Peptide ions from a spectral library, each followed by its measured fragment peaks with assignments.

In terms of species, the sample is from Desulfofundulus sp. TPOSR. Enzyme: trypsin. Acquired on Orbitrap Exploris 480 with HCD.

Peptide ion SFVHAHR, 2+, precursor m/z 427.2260
110.072; 32 immonium H / 112.088; 3 immonium R-NH3 / 120.081; 9 immonium F / 129.102; 5 / 166.061; 5 / 175.119; 39 y1 / 182.131; 3 / 199.180; 3 / 207.089; 4 / 207.114; 81 a2
209.104; 5 internal HA / 209.141; 3 internal VH-CO / 220.108; 3 / 235.108; 52 b2 / 237.135; 6 internal VH / 260.642; 72 y4(2+) / 278.186; 3 / 295.153; 4 y2-NH3 / 310.176; 35 y5(2+) / 312.179; 17 y2
328.152; 4 / 334.177; 3 b3 / 366.191; 3 y3-NH3 / 383.216; 61 y3 / 383.711; 11 y6(2+) / 418.222; 7 p-H2O(2+) / 443.235; 5 / 458.309; 3 / 471.238; 7 b4 / 503.251; 5 y4-NH3
514.275; 3 a5 / 520.275; 100 y4 / 542.273; 6 b5 / 555.364; 5 / 602.317; 4 y5-NH3 / 612.372; 3 / 619.344; 58 y5 / 651.337; 3 a6 / 679.333; 3 b6 / 727.397; 4
Confidence: 99%

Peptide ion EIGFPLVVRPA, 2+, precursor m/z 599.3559
101.072; 1 / 102.056; 3 a1 / 106.179; 1 / 110.072; 3 / 120.081; 32 immonium F / 120.092; 2 / 129.066; 1 / 129.103; 6 / 147.113; 2 / 175.120; 3
177.102; 6 / 183.150; 4 internal PL-CO / 185.165; 1 / 187.109; 2 y2 / 197.129; 7 / 201.125; 1 / 211.146; 4 internal PL / 215.140; 28 a2 / 223.109; 2 / 225.124; 10 b2-H2O
243.134; 10 b2 / 254.152; 4 / 282.146; 6 b3-H2O / 300.156; 10 b3 / 343.210; 3 y3 / 376.247; 17 y7(2+) / 401.221; 4 / 419.230; 7 a4 / 429.218; 2 b4-H2O / 442.280; 6 y4
443.277; 1 / 447.224; 1 b4 / 541.349; 12 y5 / 548.357; 1 / 565.386; 5 internal PLVVR / 654.435; 6 y6 / 751.486; 100 y7 / 785.450; 1 / 898.560; 3 y8 / 955.575; 27 y9
Confidence: 99%

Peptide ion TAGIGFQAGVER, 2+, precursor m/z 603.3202
110.385; 3 / 129.103; 22 / 143.118; 12 / 145.098; 15 a2 / 171.113; 3 / 173.093; 13 b2 / 175.120; 8 y1 / 185.165; 52 / 213.160; 12 / 216.135; 6
230.114; 26 b3 / 282.182; 4 / 315.204; 10 / 373.220; 12 / 446.722; 3 / 460.252; 18 y4 / 462.707; 6 / 488.701; 6 / 497.217; 35 / 531.292; 12 y5
546.752; 16 / 551.743; 3 / 560.749; 11 / 574.296; 17 / 594.300; 4 / 594.784; 8 / 659.349; 15 y6 / 709.278; 10 / 806.420; 11 y7 / 837.372; 3
863.440; 70 y8 / 865.323; 5 / 924.409; 7 / 965.512; 5 / 975.424; 3 / 976.364; 5 / 993.428; 100 / 1033.546; 20 y10 / 1092.497; 13 / 1120.493; 6
Confidence: 99%

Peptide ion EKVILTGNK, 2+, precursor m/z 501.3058
102.055; 5 a1 / 104.053; 5 / 129.103; 100 y1-H2O / 130.087; 4 y1-NH3 / 147.113; 10 y1 / 185.166; 4 internal VI-CO / 204.135; 5 / 213.161; 5 internal VI / 222.124; 10 / 240.135; 59 b2-H2O
256.166; 5 / 258.146; 9 b2 / 261.157; 9 y2 / 283.142; 4 / 311.210; 4 / 318.178; 17 y3 / 321.194; 12 / 339.204; 25 b3-H2O / 353.220; 6 / 357.215; 25 b3
386.705; 4 / 419.226; 39 y4 / 424.293; 10 / 428.274; 4 y8-NH3(2+) / 436.784; 11 y8(2+) / 452.289; 14 b4-H2O / 470.294; 6 b4 / 492.301; 30 p-H2O(2+) / 497.274; 3 / 514.300; 4 y5-H2O
515.287; 5 y5-NH3 / 532.311; 50 y5 / 537.379; 3 / 565.373; 4 b5-H2O / 598.338; 11 / 645.396; 70 y6 / 688.401; 4 / 744.465; 73 y7 / 772.397; 10 / 873.477; 9
Confidence: 99%

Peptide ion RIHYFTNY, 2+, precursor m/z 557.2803
120.081; 30 immonium F / 136.076; 100 immonium Y / 143.119; 19 / 165.055; 7 / 171.114; 21 / 173.130; 8 / 182.082; 18 y1 / 201.123; 9 / 216.099; 14 internal TN / 228.135; 41
262.073; 10 / 279.100; 14 y2-NH3 / 285.663; 25 b4(2+) / 296.126; 15 y2 / 313.225; 17 / 345.199; 26 / 359.197; 23 b5(2+) / 387.709; 7 / 400.715; 48 b6-H2O(2+) / 407.253; 52 b3
409.722; 15 b6(2+) / 457.738; 8 b7-H2O(2+) / 458.231; 17 b7-NH3(2+) / 466.743; 12 b7(2+) / 467.236; 70 / 542.325; 17 a4 / 547.257; 30 / 570.317; 50 b4 / 655.328; 9 / 689.396; 20 a5
717.385; 32 b5 / 772.404; 52 / 790.435; 14 a6 / 800.427; 16 b6-H2O / 814.456; 10 / 818.434; 17 b6 / 904.483; 8 a7 / 932.485; 21 b7 / 933.463; 59 / 942.513; 10
Confidence: 98%